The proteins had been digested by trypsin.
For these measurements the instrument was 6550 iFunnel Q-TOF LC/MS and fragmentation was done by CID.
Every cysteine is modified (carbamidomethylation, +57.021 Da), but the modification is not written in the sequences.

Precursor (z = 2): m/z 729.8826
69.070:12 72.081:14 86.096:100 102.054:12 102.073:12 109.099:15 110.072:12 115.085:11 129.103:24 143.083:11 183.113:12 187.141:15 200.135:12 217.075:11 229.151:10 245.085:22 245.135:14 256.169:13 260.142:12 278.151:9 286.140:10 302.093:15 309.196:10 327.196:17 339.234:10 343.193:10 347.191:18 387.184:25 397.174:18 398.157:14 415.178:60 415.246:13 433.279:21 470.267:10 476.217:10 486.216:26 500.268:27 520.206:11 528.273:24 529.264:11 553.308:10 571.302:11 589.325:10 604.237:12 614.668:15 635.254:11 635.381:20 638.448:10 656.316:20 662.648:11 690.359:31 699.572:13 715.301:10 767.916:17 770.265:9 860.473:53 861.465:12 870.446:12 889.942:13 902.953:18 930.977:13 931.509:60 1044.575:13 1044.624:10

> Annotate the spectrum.
Imm-L/I at 86.096 | Imm-E at 102.054 | y1-H2O+ at 129.103 | b3+ at 286.140 | internal AGLT at 343.193 | y3+ at 347.191 | a4+ at 387.184 | b4-H2O+ at 397.174 | b4+ at 415.178 | a5+ at 500.268 | b5+ at 528.273 | y5-H2O+ at 571.302 | y5+ at 589.325 | b7+ at 656.316 | y6+ at 690.359 | y8+ at 860.473 | b9+ at 870.446 | y9+ at 931.509 | y10+ at 1044.575

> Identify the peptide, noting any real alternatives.
IGDEIAGLTLEEAK (90%)

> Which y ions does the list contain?
y3, y5, y6, y8, y9 and y10.

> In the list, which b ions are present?
b3, b4, b5, b7 and b9.